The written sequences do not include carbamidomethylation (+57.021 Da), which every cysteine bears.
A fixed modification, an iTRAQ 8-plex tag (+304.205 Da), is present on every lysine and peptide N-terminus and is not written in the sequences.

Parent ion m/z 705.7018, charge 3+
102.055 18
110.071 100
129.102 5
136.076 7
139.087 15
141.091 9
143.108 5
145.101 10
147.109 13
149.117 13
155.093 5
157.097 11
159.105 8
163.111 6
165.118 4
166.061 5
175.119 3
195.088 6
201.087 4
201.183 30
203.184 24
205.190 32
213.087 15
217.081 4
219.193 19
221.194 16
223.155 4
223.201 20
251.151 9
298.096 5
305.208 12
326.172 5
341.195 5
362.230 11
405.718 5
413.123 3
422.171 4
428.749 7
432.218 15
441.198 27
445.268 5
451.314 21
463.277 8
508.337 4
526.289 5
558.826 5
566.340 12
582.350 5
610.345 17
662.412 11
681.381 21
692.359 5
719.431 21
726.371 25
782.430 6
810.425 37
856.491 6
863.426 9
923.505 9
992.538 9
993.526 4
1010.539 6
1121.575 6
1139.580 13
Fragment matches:
| m/z | ion |
|---|---|
| 102.06 | imm E |
| 110.07 | imm H |
| 201.09 | AE internal |
| 217.08 | SE internal |
| 298.10 | HC internal |
| 305.21 | whole tag |
| 362.23 | b1 |
| 413.12 | HCD internal |
| 432.22 | y4^2 |
| 445.27 | b2-H2O |
| 451.31 | y1 |
| 463.28 | b2 |
| 566.34 | y2 |
| 582.35 | a3 |
| 610.35 | b3 |
| 681.38 | b4 |
| 726.37 | y3 |
| 782.43 | a5 |
| 810.43 | b5 |
| 863.43 | y4 |
| 923.51 | b6 |
| 1010.54 | b7 |
| 1121.58 | b8-H2O |
| 1139.58 | b8 |
Best hit: GTFAELSELHCDK
Probability correct: 0.99
Modifications: only the fixed ones
Elemental formula: C78[13C]14H147N23[15N]2O29S
Monoisotopic mass: 2114.0928 Da
Backbone bonds with an ion: 12 of 12
From protein: Hemoglobin subunit beta-C (HBBC, P02078)
Location: 79-91

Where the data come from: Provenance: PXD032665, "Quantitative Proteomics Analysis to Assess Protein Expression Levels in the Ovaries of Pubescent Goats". The sample analysed here came from Capra hircus. The sample: strain: Anhui white goat; material: ovary; itraq mix: prepubertal and pubertal ovaries. The proteins were cleaved with trypsin. Analysis was carried out on Q Exactive HF.